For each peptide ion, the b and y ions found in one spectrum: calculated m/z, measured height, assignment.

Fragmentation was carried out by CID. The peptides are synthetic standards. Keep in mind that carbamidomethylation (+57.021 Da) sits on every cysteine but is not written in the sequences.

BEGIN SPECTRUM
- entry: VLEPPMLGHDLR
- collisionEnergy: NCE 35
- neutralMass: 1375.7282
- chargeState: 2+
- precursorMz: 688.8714
m/z | intensità | assegnazione
213.160 | 2 | b2
288.203 | 19 | y2
342.202 | 3 | b3
403.230 | 1 | y3
421.221 | 1 | y7 2+
439.255 | 1 | b4
518.274 | 100 | y9 2+
536.308 | 1 | b5
540.289 | 1 | y4
545.273 | 1 | b10 2+
582.795 | 13 | y10 2+
597.310 | 6 | y5
639.337 | 4 | y11 2+
667.348 | 5 | b6
710.394 | 2 | y6
780.432 | 3 | b7
837.454 | 1 | b8
841.435 | 1 | y7
938.488 | 6 | y8
974.513 | 1 | b9
1035.540 | 19 | y9
1089.540 | 10 | b10
1164.583 | 3 | y10
1202.624 | 2 | b11
END SPECTRUM

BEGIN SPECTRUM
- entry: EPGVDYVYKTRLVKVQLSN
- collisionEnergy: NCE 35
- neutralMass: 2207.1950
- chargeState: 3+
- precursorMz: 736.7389
m/z | intensità | assegnazione
220.093 | 1 | y2
227.103 | 1 | b2
284.124 | 1 | b3
333.177 | 1 | y3
383.193 | 1 | b4
394.237 | 1 | y7 2+
461.235 | 3 | y4
498.219 | 2 | b5
526.258 | 1 | b9 2+
528.830 | 3 | y9 2+
560.304 | 4 | y5
579.354 | 6 | y10 2+
643.401 | 22 | y11 2+
654.833 | 5 | b11 2+
661.283 | 33 | b6
688.399 | 14 | y6
711.375 | 4 | b12 2+
760.351 | 6 | b7
774.467 | 17 | y13 2+
787.467 | 3 | y7
855.999 | 100 | y14 2+
874.491 | 4 | b15 2+
900.551 | 6 | y8
913.512 | 69 | y15 2+
923.415 | 2 | b8
938.520 | 7 | b16 2+
963.046 | 2 | y16 2+
991.557 | 9 | y17 2+
995.062 | 2 | b17 2+
1038.578 | 9 | b18 2+
1051.510 | 1 | b9
1056.652 | 1 | y9
1152.557 | 1 | b10
1157.700 | 1 | y10
1285.795 | 1 | y11
1520.811 | 1 | b13
END SPECTRUM

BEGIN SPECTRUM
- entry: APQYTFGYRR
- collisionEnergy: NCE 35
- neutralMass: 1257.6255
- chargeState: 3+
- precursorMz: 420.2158
m/z | intensità | assegnazione
166.114 | 1 | y2 2+
169.097 | 10 | b2
175.119 | 2 | y1
247.645 | 1 | y3 2+
276.156 | 4 | y4 2+
297.156 | 2 | b3
331.220 | 1 | y2
349.690 | 5 | y5 2+
400.214 | 16 | y6 2+
460.219 | 2 | b4
481.746 | 78 | y7 2+
494.283 | 1 | y3
542.764 | 1 | b9 2+
545.775 | 100 | y8 2+
551.305 | 2 | y4
561.267 | 1 | b5
594.301 | 39 | y9 2+
698.373 | 1 | y5
708.335 | 1 | b6
765.357 | 1 | b7
928.420 | 1 | b8
END SPECTRUM

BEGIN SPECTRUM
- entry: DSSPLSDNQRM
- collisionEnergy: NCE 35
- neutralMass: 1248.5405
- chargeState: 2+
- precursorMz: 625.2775
m/z | intensità | assegnazione
203.066 | 1 | b2
290.098 | 1 | b3
306.159 | 4 | y2
332.148 | 1 | y5 2+
375.664 | 1 | y6 2+
387.151 | 1 | b4
432.206 | 1 | y7 2+
434.218 | 3 | y3
480.732 | 100 | y8 2+
500.235 | 5 | b5
524.248 | 41 | y9 2+
548.261 | 9 | y4
550.752 | 19 | b10 2+
567.764 | 2 | y10 2+
587.267 | 4 | b6
663.288 | 10 | y5
702.294 | 11 | b7
750.320 | 25 | y6
816.337 | 1 | b8
863.404 | 3 | y7
944.396 | 2 | b9
960.457 | 14 | y8
1047.489 | 1 | y9
1100.497 | 1 | b10
END SPECTRUM

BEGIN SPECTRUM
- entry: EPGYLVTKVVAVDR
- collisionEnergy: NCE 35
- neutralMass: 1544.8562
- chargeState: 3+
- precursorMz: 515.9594
m/z | intensità | assegnazione
175.119 | 5 | y1
195.111 | 1 | y3 2+
227.103 | 2 | b2
230.629 | 5 | y4 2+
280.164 | 35 | y5 2+
284.124 | 1 | b3
290.146 | 5 | y2
329.698 | 6 | y6 2+
389.214 | 39 | y3
393.745 | 3 | y7 2+
444.269 | 19 | y8 2+
444.745 | 19 | b8 2+
447.187 | 1 | b4
460.251 | 100 | y4
493.803 | 35 | y9 2+
494.279 | 35 | b9 2+
550.345 | 22 | y10 2+
559.320 | 83 | y5
560.271 | 20 | b5
658.388 | 9 | y6
659.340 | 4 | b6
660.388 | 10 | y12 2+
686.380 | 1 | b13 2+
708.914 | 1 | y13 2+
760.388 | 1 | b7
786.483 | 1 | y7
887.531 | 1 | y8
888.483 | 1 | b8
987.551 | 1 | b9
END SPECTRUM

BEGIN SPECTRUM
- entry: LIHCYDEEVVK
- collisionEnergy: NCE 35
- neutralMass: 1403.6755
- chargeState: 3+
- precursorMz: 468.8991
m/z | intensità | assegnazione
147.113 | 8 | y1
173.128 | 1 | y3 2+
227.175 | 5 | b2
237.650 | 1 | y4 2+
246.181 | 11 | y2
262.636 | 1 | b4 2+
302.171 | 1 | y5 2+
344.168 | 5 | b5 2+
345.250 | 26 | y3
359.685 | 3 | y6 2+
364.234 | 9 | b3
401.681 | 90 | b6 2+
441.216 | 5 | y7 2+
466.203 | 1 | b7 2+
474.292 | 13 | y4
521.232 | 21 | y8 2+
524.265 | 5 | b4
530.724 | 16 | b8 2+
580.258 | 21 | b9 2+
589.761 | 100 | y9 2+
603.335 | 52 | y5
629.792 | 3 | b10 2+
646.303 | 76 | y10 2+
687.328 | 5 | b5
718.362 | 28 | y6
802.355 | 10 | b6
881.425 | 2 | y7
931.398 | 4 | b7
1041.456 | 3 | y8
1060.440 | 6 | b8
1159.509 | 5 | b9
END SPECTRUM

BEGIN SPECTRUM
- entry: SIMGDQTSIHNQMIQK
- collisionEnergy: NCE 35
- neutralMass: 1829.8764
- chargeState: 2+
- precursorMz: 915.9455
m/z | intensità | assegnazione
275.171 | 1 | y2
332.164 | 1 | b3
388.255 | 7 | y3
389.185 | 5 | b4
504.212 | 1 | b5
506.274 | 1 | y8 2+
519.296 | 5 | y4
592.772 | 1 | b11 2+
600.314 | 2 | y10 2+
632.271 | 2 | b6
647.354 | 7 | y5
656.801 | 6 | b12 2+
664.343 | 6 | y11 2+
721.856 | 7 | y12 2+
733.319 | 4 | b7
750.367 | 13 | y13 2+
761.397 | 12 | y6
778.863 | 5 | b14 2+
815.887 | 34 | y14 2+
820.351 | 3 | b8
842.893 | 7 | b15 2+
872.429 | 13 | y15 2+
898.456 | 100 | y7
933.435 | 1 | b9
1011.540 | 5 | y8
1070.494 | 8 | b10
1098.572 | 12 | y9
1184.536 | 6 | b11
1199.620 | 10 | y10
1312.595 | 2 | b12
1327.679 | 4 | y11
1442.706 | 1 | y12
1443.635 | 5 | b13
1499.727 | 2 | y13
1556.720 | 10 | b14
1630.768 | 1 | y14
1684.778 | 2 | b15
END SPECTRUM

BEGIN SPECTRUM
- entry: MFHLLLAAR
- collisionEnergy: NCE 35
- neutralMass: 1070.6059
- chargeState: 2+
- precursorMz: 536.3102
m/z | intensità | assegnazione
175.119 | 6 | y1
215.642 | 1 | y4 2+
246.156 | 8 | y2
265.133 | 1 | b4 2+
272.184 | 1 | y5 2+
279.116 | 4 | b2
317.193 | 24 | y3
378.217 | 1 | b6 2+
413.736 | 1 | b7 2+
416.175 | 68 | b3
430.277 | 52 | y4
449.254 | 1 | b8 2+
470.790 | 23 | y8 2+
529.259 | 12 | b4
543.361 | 100 | y5
642.343 | 30 | b5
656.445 | 98 | y6
755.427 | 20 | b6
793.504 | 36 | y7
826.464 | 10 | b7
897.502 | 5 | b8
940.573 | 6 | y8
END SPECTRUM

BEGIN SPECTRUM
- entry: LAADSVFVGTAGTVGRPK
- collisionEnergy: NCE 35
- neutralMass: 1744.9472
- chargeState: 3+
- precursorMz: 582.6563
m/z | intensità | assegnazione
185.128 | 15 | b2
229.148 | 1 | y4 2+
244.166 | 1 | y2
256.166 | 4 | b3
278.682 | 1 | y5 2+
329.206 | 1 | y6 2+
357.716 | 1 | y7 2+
371.193 | 5 | b4
393.235 | 1 | y8 2+
400.267 | 1 | y3
457.288 | 2 | y4
458.225 | 3 | b5
472.270 | 4 | y10 2+
521.804 | 6 | y11 2+
556.357 | 2 | y5
557.293 | 3 | b6
595.338 | 24 | y12 2+
644.872 | 19 | y13 2+
657.404 | 1 | y6
688.388 | 22 | y14 2+
704.361 | 1 | b7
714.426 | 1 | y7
745.902 | 40 | y15 2+
751.902 | 1 | b16 2+
785.463 | 1 | y8
800.428 | 1 | b17 2+
803.430 | 1 | b8
816.939 | 100 | y17 2+
860.451 | 1 | b9
886.510 | 1 | y9
943.532 | 1 | y10
961.499 | 1 | b10
1032.536 | 1 | b11
1042.600 | 1 | y11
1089.557 | 1 | b12
1189.669 | 1 | y12
1190.605 | 1 | b13
1289.674 | 1 | b14
END SPECTRUM